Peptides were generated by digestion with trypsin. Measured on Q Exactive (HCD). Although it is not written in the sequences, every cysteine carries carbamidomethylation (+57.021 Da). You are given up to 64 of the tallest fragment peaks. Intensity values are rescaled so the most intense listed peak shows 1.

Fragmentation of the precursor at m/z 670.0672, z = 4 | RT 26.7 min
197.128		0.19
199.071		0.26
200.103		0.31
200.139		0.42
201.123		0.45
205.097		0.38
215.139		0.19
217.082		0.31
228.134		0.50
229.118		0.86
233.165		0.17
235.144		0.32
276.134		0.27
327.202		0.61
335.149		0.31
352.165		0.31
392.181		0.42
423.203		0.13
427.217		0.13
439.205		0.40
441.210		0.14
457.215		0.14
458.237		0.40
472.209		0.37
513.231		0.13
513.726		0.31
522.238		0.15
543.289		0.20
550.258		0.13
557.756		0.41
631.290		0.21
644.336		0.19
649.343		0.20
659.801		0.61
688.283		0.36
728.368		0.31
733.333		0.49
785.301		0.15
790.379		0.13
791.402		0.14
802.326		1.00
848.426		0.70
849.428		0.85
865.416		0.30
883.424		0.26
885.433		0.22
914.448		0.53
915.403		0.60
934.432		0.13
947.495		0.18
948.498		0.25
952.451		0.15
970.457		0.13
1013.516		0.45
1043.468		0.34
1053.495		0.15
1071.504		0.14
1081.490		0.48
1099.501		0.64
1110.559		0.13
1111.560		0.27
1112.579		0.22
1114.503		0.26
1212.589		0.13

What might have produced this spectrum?
ENGRPLTDSEIFGFAQINSEHCR
Probability: 99%
Not ruled out: none in contention

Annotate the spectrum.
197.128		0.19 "internal LT-H2O"
199.071		0.26 "internal TD-H2O"
200.103		0.31 "internal AQ"
200.139		0.42 "internal IN-CO"
201.123		0.45 "n/a"
205.097		0.38 "internal FG"
215.139		0.19 "internal LT"
217.082		0.31 "internal TD"
228.134		0.50 "internal IN"
229.118		0.86 "n/a"
233.165		0.17 "n/a"
235.144		0.32 "n/a"
276.134		0.27 "internal GFA"
327.202		0.61 "n/a"
335.149		0.31 "y2"
352.165		0.31 "internal FGF"
392.181		0.42 "n/a"
423.203		0.13 "internal FGFA"
427.217		0.13 "internal PLTD"
439.205		0.40 "b4-H2O"
441.210		0.14 "n/a"
457.215		0.14 "b4"
458.237		0.40 "n/a"
472.209		0.37 "y3"
513.231		0.13 "y8-H2O^2+"
513.726		0.31 "y8-NH3^2+"
522.238		0.15 "y8^2+"
543.289		0.20 "n/a"
550.258		0.13 "b10^2+"
557.756		0.41 "y9^2+"
631.290		0.21 "y10^2+"
644.336		0.19 "n/a"
649.343		0.20 "b6-H2O"
659.801		0.61 "y11^2+"
688.283		0.36 "y5"
728.368		0.31 "n/a"
733.333		0.49 "y12^2+"
785.301		0.15 "y6-NH3"
790.379		0.13 "n/a"
791.402		0.14 "n/a"
802.326		1.00 "y6"
848.426		0.70 "n/a"
849.428		0.85 "n/a"
865.416		0.30 "b8-H2O"
883.424		0.26 "b8"
885.433		0.22 "n/a"
914.448		0.53 "n/a"
915.403		0.60 "y7"
934.432		0.13 "n/a"
947.495		0.18 "n/a"
948.498		0.25 "n/a"
952.451		0.15 "b9-H2O"
970.457		0.13 "b9"
1013.516		0.45 "n/a"
1043.468		0.34 "y8"
1053.495		0.15 "y18-H2O^2+"
1071.504		0.14 "a10"
1081.490		0.48 "b10-H2O"
1099.501		0.64 "b10"
1110.559		0.13 "n/a"
1111.560		0.27 "n/a"
1112.579		0.22 "n/a"
1114.503		0.26 "y9"
1212.589		0.13 "b11"

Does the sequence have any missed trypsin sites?
Missed sites: 0.